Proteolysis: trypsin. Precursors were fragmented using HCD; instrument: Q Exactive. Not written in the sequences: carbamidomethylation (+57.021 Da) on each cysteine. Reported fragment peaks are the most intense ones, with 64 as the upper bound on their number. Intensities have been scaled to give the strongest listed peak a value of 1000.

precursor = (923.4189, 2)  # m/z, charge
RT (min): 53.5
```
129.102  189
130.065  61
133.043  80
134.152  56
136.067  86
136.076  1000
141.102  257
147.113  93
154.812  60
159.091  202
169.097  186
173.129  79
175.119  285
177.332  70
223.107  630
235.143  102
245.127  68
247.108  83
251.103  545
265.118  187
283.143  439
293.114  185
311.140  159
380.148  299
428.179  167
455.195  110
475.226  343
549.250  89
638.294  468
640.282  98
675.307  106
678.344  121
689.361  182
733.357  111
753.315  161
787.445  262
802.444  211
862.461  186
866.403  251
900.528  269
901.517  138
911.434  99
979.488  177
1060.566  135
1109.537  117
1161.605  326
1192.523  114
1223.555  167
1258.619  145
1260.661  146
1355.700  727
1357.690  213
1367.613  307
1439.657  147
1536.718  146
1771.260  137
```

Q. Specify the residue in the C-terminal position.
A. Residue: arginine (R).

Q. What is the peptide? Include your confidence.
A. YFPAGSDEIIDYNGER
Match probability: 0.99

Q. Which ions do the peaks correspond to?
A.
- 136.076: immonium Y
- 175.119: y1
- 283.143: a2
- 311.140: b2
- 428.179: int PAGSD
- 475.226: y4
- 638.294: y5
- 675.307: y12-H2O^2
- 753.315: y6
- 866.403: y7
- 979.488: y8
- 1223.555: y10
- 1367.613: y12

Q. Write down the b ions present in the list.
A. b2.